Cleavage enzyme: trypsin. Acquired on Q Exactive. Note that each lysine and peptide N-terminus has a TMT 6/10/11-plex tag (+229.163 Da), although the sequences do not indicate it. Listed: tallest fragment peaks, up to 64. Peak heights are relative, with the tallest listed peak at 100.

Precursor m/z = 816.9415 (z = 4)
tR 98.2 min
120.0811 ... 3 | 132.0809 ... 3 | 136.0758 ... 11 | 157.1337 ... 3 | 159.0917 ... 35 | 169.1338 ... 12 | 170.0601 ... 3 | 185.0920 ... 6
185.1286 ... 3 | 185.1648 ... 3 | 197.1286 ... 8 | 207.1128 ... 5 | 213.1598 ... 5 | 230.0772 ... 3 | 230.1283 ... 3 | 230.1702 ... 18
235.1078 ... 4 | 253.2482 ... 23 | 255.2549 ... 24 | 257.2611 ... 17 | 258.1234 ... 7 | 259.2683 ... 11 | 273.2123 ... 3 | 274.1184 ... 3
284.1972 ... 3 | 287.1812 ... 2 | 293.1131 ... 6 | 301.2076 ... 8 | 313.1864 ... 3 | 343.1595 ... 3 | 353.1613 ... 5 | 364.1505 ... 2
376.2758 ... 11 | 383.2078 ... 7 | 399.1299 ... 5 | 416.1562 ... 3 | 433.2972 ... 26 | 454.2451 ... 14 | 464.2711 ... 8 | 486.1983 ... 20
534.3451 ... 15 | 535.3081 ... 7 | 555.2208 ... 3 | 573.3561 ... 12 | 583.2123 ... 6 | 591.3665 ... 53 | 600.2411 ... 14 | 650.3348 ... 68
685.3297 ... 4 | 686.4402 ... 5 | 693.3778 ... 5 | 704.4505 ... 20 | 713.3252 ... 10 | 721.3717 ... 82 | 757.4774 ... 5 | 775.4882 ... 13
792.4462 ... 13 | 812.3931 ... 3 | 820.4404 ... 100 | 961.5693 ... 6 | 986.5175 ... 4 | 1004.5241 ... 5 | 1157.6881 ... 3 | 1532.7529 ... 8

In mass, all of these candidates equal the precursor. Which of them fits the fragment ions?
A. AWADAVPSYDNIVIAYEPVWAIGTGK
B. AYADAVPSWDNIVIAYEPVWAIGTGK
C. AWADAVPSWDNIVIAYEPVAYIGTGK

(B)
The b and y ions that match come to 10 for A, 16 for B and 6 for C.

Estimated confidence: firm, 99%
Peaks accounted for: 376.2758 [y1]; 433.2972 [y2]; 534.3451 [y3]; 591.3665 [y4]; 704.4505 [y5]; 775.4882 [y6]; 961.5693 [y7]; 1157.6881 [y9]; 301.2076 [b1]; 464.2711 [b2]; 535.3081 [b3]; 650.3348 [b4]; 721.3717 [b5]; 820.4404 [b6]; 1004.5241 [b8]; 1532.7529 [b12]; 573.3561 [y4-H2O]; 287.1812 [y4-H2O(2+)]; 686.4402 [y5-H2O]; 757.4774 [y6-H2O]; 986.5175 [b8-H2O]; 273.2123 [a1]; 693.3778 [a5]; 792.4462 [a6]; 157.1337 [internal IA-CO]; 169.1338 [internal VP-CO]; 185.0920 [internal PS]; 185.1286 [internal IA]; 185.1648 [internal IV-CO]; 197.1286 [internal VP]; 207.1128 [internal YA-CO]; 213.1598 [internal IV]; 230.0772 [internal DN]; 230.1283 [internal WA-CO]; 235.1078 [internal YA]; 258.1234 [internal WA]; 274.1184 [internal SW]; 284.1972 [internal VIA]; 293.1131 [internal YE]; 343.1595 [internal DNI]; 364.1505 [internal AYE]; 383.2078 [internal PVW]; 416.1562 [internal WDN]; 454.2451 [internal PVWA]; 486.1983 [internal PSWD]; 600.2411 [internal PSWDN]; 713.3252 [internal PSWDNI]; 136.0758 [Y immonium]; 159.0917 [W immonium]; 230.1702 [intact tag]